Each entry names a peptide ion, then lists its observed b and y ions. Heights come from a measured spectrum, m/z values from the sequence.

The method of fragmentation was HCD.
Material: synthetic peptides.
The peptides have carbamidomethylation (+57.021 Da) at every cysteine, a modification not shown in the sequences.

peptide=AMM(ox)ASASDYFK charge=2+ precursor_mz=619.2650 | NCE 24
147.113|70 = y1
203.085|250 = b2
294.181|80 = y2
350.120|390 = b3
421.157|140 = b4
457.245|70 = y3
508.189|70 = b5
518.226|999 = y9 2+
572.271|50 = y4
579.227|20 = b6
583.746|330 = y10 2+
659.304|170 = y5
730.341|260 = y6
781.286|10 = b8
817.373|549 = y7
888.410|719 = y8
944.349|10 = b9
1035.445|440 = y9
1091.417|10 = b10

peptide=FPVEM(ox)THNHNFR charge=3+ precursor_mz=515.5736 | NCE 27
175.119|49 = y1
245.128|122 = b2
412.699|24 = y6 2+
436.230|49 = y3
463.223|24 = y7 2+
536.741|122 = y8 2+
573.289|73 = y4
601.262|439 = y9 2+
650.796|999 = y10 2+
687.332|98 = y5
699.323|731 = y11 2+
824.391|24 = y6

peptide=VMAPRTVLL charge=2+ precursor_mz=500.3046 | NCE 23
132.102|280 = y1
231.116|460 = b2
245.186|170 = y2
302.153|100 = b3
378.215|70 = b7 2+
385.250|40 = y7 2+
434.757|100 = b8 2+
698.456|480 = y6
755.423|350 = b7
769.493|999 = y7
868.507|270 = b8
900.534|150 = y8

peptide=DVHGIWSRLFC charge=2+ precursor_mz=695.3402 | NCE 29
179.048|110 = y1
326.117|60 = y2
352.162|380 = b3
409.183|220 = b4
476.243|50 = b8 2+
522.267|160 = b5
532.785|110 = b9 2+
588.293|999 = y9 2+
595.302|30 = y4
606.320|120 = b10 2+
637.827|110 = y10 2+
682.334|110 = y5
708.346|30 = b6
868.413|290 = y6
951.480|10 = b8
981.497|100 = y7
1038.519|440 = y8
1064.564|30 = b9
1175.578|30 = y9
1211.632|30 = b10

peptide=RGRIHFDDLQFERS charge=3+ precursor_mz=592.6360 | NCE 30
106.050|40 = y1
185.619|50 = b3 2+
242.161|20 = b4 2+
262.151|160 = y2
310.691|80 = b5 2+
370.231|70 = b3
384.225|60 = b6 2+
391.194|40 = y3
441.738|949 = b7 2+
483.315|20 = b4
499.252|999 = b8 2+
538.262|130 = y4
555.794|120 = b9 2+
619.823|310 = b10 2+
666.321|110 = y5
693.357|140 = b11 2+
757.879|230 = b12 2+
779.405|440 = y6
810.400|50 = y13 2+
894.432|370 = y7
1009.458|60 = y8
1156.527|50 = y9

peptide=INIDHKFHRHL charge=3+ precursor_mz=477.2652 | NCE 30
228.134|220 = b2
269.161|60 = y2
425.262|40 = y3
487.775|320 = y7 2+
545.289|240 = y8 2+
562.321|60 = y4
593.304|100 = b5
601.831|300 = y9 2+
649.847|80 = b10 2+
658.852|999 = y10 2+
709.389|200 = y5
837.484|50 = y6

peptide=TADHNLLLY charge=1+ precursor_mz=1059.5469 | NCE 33
288.119|10 = b3
425.178|330 = b4
539.221|999 = b5
652.305|979 = b6
765.389|400 = b7
772.435|10 = y6
878.473|80 = b8

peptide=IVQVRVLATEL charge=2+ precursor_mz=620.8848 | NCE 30
132.102|404 = y1
213.160|659 = b2
261.145|244 = y2
341.218|244 = b3
348.232|53 = b6 2+
362.192|181 = y3
433.229|85 = y4
440.292|64 = b8 2+
490.816|74 = b9 2+
596.388|223 = b5
695.456|234 = b6
801.483|191 = y7
808.540|882 = b7
879.577|819 = b8
900.551|319 = y8
980.625|765 = b9
1028.610|999 = y9
1109.668|553 = b10
1127.678|149 = y10

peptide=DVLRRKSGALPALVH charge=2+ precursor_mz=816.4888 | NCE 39
156.077|999 = y1
215.103|50 = b2
255.145|180 = y2
368.229|30 = y3
484.288|20 = b4
492.291|30 = b9 2+
496.798|20 = y10 2+
536.319|50 = y5
548.833|70 = b10 2+
574.849|50 = y11 2+
597.359|120 = b11 2+
632.878|240 = b12 2+
689.420|170 = b13 2+
738.954|70 = b14 2+
758.975|50 = y14 2+
1377.833|30 = b13

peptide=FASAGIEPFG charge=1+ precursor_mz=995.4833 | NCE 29
219.113|60 = b2
223.108|519 = y2
306.145|90 = b3
320.160|999 = y3
377.182|50 = b4
434.203|230 = b5
449.203|270 = y4
547.287|180 = b6
619.309|10 = y6
676.330|270 = b7
690.346|40 = y7
773.383|30 = b8
777.378|20 = y8
920.451|30 = b9

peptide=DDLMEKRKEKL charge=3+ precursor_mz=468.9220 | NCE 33
132.102|80 = y1
231.061|320 = b2
260.197|80 = y2
337.221|20 = y5 2+
344.145|90 = b3
389.239|10 = y3
401.269|190 = y6 2+
465.790|290 = y7 2+
517.334|20 = y4
531.310|999 = y8 2+
573.285|20 = b9 2+
587.852|629 = y9 2+
637.332|110 = b10 2+
645.366|150 = y10 2+
673.436|10 = y5
801.531|20 = y6
930.573|30 = y7

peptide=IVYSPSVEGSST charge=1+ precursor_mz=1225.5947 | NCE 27
213.160|80 = b2
376.223|70 = b3
463.255|140 = b4
480.194|90 = y5
560.308|30 = b5
579.262|60 = y6
647.340|100 = b6
746.408|150 = b7
763.347|999 = y8
850.379|300 = y9
875.451|140 = b8
932.472|60 = b9
1013.442|100 = y10
1019.504|70 = b10
1106.536|50 = b11

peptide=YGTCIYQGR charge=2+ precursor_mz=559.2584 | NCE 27
175.119|40 = y1
221.092|270 = b2
232.140|210 = y2
322.140|180 = b3
360.199|230 = y3
398.692|160 = y6 2+
449.216|350 = y7 2+
477.727|40 = y8 2+
482.170|80 = b4
523.262|999 = y4
595.254|70 = b5
636.346|589 = y5
758.318|20 = b6
796.377|509 = y6
886.376|20 = b7
897.425|200 = y7
954.446|390 = y8

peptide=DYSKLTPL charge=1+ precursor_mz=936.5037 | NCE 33
229.155|220 = y2
279.098|260 = b2
330.202|100 = y3
366.130|290 = b3
494.225|250 = b4
571.381|80 = y5
607.309|889 = b5
658.413|70 = y6
708.356|999 = b6